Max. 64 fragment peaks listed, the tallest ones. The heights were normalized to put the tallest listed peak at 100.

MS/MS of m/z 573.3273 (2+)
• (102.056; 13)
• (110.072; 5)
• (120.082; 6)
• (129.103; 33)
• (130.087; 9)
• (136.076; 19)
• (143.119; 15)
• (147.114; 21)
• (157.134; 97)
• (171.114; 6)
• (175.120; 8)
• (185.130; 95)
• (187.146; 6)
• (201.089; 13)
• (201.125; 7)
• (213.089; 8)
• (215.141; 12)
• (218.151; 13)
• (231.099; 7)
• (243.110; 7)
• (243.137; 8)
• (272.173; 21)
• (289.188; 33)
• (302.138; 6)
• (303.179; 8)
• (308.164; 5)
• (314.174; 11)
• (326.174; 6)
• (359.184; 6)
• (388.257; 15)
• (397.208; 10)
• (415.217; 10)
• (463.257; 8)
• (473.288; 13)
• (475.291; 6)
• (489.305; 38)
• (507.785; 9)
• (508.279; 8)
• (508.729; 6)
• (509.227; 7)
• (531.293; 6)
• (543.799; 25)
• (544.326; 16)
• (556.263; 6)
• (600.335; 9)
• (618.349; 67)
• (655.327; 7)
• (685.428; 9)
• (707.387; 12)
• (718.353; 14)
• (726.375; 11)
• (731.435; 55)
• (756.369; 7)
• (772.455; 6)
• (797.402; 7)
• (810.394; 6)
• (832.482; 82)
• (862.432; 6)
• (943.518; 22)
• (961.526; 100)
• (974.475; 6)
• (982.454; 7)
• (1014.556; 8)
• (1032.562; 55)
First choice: LAETLETVAAK (confidence 0.99)
Chemical formula: C50H88N12O18
Theoretical neutral mass: 1144.6340 Da
Precursor mass error: +5.3 ppm
Intensity explained: 76%
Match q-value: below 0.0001
Order not fixed by the main ion series: none
Matched peaks: 147.11 (y1), 218.15 (y2), 289.19 (y3), 388.26 (y4), 489.31 (y5), 618.35 (y6), 731.44 (y7), 832.48 (y8), 961.53 (y9), 1032.56 (y10), 185.13 (b2), 314.17 (b3), 415.22 (b4), 129.10 (y1-H2O), 130.09 (y1-NH3), 201.13 (y2-NH3), 600.34 (y6-H2O), 943.52 (y9-H2O), 1014.56 (y10-H2O), 507.79 (y10-H2O 2+), 397.21 (b4-H2O), 157.13 (a2), 143.12 (internal VA-CO), 171.11 (internal VA), 187.15 (internal TL-CO), 201.09 (internal AE), 213.09 (internal ET-H2O), 215.14 (internal TL), 231.10 (internal ET), 243.14 (internal LE), 302.14 (internal AET), 102.06 (imm. E)

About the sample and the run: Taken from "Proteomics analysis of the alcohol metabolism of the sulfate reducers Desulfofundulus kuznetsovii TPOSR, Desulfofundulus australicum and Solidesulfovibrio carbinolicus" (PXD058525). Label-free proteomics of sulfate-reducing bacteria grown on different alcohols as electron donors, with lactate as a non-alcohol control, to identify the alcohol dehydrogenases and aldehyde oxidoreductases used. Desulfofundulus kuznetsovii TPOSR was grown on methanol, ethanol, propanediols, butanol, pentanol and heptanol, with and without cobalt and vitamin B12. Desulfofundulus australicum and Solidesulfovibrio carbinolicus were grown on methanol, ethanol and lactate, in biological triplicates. Conditions of this sample: material: cells; genotype: wild type; treatment: electron donor: methanol; dose: 20 mM; medium: sulfate basal medium with cobalt and vitamin B12; time: mid-exponential phase. Protease for the digest: trypsin. Spectra were acquired by HCD fragmentation; the instrument was Orbitrap Exploris 480.